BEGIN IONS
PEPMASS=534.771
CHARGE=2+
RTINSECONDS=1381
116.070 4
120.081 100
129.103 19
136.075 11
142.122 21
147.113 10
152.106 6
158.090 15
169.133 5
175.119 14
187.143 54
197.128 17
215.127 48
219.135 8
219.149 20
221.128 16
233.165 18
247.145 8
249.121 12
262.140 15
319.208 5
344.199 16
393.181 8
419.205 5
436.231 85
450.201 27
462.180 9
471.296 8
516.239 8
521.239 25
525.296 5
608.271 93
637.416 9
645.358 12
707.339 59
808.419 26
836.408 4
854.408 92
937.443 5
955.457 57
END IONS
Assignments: {"120.081": "imm F", "129.103": "y1-H2O", "147.113": "y1", "187.143": "a2", "197.128": "b2-H2O", "219.149": "int(FV-CO)", "221.128": "int(TF-CO)", "247.145": "int(FV)", "249.121": "int(TF)", "262.140": "y2", "344.199": "b3-H2O", "393.181": "y3", "450.201": "y4", "521.239": "y5", "608.271": "y6", "707.339": "y7", "854.408": "y8", "937.443": "y9-H2O", "955.457": "y9"}
Matches:
#1 ITFVSAGMDK 0.99
Modifications: none; Share of listed intensity explained: 67%; Bonds covered: 9 of 9; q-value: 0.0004; Residues whose order the peaks leave open: none

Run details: Proteins were proteolysed with trypsin.